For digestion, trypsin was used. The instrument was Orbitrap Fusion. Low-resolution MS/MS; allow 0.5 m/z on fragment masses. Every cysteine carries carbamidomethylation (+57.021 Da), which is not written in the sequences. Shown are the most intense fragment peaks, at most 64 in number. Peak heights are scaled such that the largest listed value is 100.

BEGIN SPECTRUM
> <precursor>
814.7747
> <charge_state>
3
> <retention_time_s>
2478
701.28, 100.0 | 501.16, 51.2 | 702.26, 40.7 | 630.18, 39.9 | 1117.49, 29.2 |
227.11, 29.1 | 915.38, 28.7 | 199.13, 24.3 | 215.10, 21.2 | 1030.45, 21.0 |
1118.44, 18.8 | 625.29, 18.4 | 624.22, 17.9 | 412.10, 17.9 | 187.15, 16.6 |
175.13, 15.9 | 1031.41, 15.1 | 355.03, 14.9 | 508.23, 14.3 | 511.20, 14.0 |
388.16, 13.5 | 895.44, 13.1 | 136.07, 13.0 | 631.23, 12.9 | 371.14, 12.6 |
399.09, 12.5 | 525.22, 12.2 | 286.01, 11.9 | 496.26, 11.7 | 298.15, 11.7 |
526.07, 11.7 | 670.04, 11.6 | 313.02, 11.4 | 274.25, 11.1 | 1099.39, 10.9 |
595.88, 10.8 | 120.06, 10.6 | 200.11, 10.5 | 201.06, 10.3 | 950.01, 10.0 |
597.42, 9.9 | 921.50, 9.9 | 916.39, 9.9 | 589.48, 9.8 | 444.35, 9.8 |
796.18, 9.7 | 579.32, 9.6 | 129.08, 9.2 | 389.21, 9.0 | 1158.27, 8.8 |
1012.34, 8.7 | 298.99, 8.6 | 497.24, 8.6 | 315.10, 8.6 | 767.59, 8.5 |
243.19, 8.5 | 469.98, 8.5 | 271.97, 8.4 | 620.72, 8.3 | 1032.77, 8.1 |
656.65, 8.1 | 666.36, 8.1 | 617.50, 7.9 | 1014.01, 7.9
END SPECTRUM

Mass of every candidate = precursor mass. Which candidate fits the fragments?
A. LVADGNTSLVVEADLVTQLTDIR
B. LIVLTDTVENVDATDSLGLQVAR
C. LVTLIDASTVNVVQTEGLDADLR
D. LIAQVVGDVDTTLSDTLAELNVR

D fits best. The b and y ions that match come to 3 for A, 2 for B, 6 for C and 16 for D.

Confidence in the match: 0.99
Ion assignments: y1 at 175.13 | a2 at 199.13 | b2 at 227.11 | b3 at 298.15 | y3-NH3 at 371.14 | y3 at 388.16 | y4 at 501.16 | b5-NH3 at 508.23 | b5 at 525.22 | b6 at 624.22 | y5 at 630.18 | y5 13C at 631.23 | y12++ at 666.36 | y6 at 701.28 | y6 13C at 702.26 | b9 at 895.44 | y8 at 915.38 | y8 13C at 916.39 | y9 at 1030.45 | y9 13C at 1031.41 | y10 at 1117.49 | y10 13C at 1118.44